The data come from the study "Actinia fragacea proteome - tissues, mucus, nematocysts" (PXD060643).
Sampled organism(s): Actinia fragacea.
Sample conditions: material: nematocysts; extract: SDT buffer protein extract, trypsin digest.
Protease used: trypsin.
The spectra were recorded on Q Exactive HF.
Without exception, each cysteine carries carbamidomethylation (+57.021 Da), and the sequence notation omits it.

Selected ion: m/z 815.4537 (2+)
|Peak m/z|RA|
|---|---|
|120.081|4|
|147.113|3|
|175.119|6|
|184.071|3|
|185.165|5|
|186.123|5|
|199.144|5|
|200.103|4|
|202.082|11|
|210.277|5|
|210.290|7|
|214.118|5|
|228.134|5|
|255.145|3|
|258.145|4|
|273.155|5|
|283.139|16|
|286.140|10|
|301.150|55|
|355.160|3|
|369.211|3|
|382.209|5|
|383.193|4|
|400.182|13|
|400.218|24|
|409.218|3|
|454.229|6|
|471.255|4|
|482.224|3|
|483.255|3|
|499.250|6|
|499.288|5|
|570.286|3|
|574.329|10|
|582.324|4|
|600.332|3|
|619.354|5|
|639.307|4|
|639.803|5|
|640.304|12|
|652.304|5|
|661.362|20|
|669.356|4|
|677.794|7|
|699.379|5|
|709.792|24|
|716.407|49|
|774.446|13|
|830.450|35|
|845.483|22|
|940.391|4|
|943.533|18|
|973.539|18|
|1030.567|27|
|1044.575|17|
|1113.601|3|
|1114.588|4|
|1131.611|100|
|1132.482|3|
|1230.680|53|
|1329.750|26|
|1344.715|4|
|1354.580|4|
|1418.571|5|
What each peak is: y1+ +R at 175.119; y3+ +YA at 409.218; y5+ +PI at 619.354; y6+ +P at 716.407; y7+ +N at 830.450; y8+ +I at 943.533; y9+ +S at 1030.567; y10+ +T at 1131.611; y11+ +V at 1230.680; y12+ +V at 1329.750; b2+ +NS at 202.082; b3+ +V at 301.150; b4+ +V at 400.218; b5+ +V at 499.288; b6+ +T at 600.332; y6-NH3+ at 699.379; y10-H2O+ at 1113.601; y10-NH3+ at 1114.588; b2-H2O+ at 184.071; b3-H2O+ at 283.139; b4-H2O+ at 382.209; b4-NH3+ at 383.193; b6-H2O+ at 582.324; b7-H2O+ at 669.356; a3+ at 273.155; int VV at 199.144; int IN at 228.134
Putative peptide: NSVVVTSINPPIYAR
How sure: very high, 99%
Precursor error: +2.6 ppm
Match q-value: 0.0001
Protein: Uncharacterized protein LOC116298543 (LOC116298543, A0A6P8ICS9)
Order taken from the database: N1-S2, P11-I12, Y13-A14